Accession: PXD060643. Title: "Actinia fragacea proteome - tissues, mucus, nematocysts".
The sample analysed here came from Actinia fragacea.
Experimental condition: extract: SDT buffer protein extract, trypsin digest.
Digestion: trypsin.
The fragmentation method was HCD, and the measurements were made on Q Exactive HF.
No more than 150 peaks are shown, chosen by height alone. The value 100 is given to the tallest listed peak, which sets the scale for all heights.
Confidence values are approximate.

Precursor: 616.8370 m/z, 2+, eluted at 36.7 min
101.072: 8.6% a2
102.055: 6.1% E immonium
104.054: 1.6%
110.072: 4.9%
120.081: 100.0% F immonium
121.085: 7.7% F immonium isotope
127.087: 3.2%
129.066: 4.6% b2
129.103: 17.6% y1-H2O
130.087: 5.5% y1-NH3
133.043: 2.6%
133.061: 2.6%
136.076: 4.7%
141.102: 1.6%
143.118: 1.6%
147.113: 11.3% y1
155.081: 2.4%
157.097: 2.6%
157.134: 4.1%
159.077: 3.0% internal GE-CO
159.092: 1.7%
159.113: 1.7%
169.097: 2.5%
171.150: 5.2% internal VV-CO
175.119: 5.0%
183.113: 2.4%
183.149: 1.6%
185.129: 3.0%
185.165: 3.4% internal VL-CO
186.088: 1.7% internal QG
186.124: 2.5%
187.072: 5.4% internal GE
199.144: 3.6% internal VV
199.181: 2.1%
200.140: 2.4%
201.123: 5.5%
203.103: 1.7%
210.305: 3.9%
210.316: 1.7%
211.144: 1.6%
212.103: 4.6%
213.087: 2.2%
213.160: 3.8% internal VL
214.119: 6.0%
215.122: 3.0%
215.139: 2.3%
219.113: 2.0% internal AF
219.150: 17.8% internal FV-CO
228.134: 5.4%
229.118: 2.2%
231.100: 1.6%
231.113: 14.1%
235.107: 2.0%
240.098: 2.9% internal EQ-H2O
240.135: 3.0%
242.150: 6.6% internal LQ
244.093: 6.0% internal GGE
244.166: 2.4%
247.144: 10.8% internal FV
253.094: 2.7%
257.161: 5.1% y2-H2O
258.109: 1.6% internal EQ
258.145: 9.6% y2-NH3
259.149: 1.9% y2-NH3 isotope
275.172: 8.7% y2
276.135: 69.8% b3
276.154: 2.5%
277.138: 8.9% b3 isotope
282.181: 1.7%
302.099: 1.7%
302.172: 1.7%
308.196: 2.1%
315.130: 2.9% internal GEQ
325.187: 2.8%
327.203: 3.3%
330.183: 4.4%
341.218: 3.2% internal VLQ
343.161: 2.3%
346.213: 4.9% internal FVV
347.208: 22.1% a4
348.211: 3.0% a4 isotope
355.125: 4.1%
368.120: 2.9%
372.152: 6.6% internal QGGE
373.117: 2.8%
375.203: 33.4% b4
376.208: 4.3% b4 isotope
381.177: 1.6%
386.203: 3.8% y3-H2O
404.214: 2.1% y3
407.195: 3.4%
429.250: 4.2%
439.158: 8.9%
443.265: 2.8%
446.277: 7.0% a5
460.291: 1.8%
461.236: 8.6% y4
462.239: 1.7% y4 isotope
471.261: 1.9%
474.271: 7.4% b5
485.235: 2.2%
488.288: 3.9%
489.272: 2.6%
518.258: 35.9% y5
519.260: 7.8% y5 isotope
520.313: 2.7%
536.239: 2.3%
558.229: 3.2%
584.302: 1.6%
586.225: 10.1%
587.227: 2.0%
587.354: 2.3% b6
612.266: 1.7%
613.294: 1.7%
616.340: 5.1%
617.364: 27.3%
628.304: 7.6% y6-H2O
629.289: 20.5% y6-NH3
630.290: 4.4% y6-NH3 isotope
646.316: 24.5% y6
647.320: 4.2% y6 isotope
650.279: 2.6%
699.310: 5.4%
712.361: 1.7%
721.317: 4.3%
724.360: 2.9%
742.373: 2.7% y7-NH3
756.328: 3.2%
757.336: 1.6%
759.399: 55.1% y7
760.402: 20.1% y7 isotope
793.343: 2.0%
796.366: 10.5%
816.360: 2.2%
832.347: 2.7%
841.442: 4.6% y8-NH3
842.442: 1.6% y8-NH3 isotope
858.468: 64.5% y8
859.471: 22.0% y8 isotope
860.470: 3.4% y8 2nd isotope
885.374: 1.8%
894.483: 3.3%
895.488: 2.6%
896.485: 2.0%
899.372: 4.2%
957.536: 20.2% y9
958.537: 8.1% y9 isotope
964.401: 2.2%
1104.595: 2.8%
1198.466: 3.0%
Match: GAFVVLQGGEQK
Conf.: very strong
Elemental formula: C55H89N15O17 | Monoisotopic mass: 1231.6561 Da | Precursor error: +2.7 ppm | Observed mass: 1231.659 Da | Residues whose order the peaks leave open: G1-A2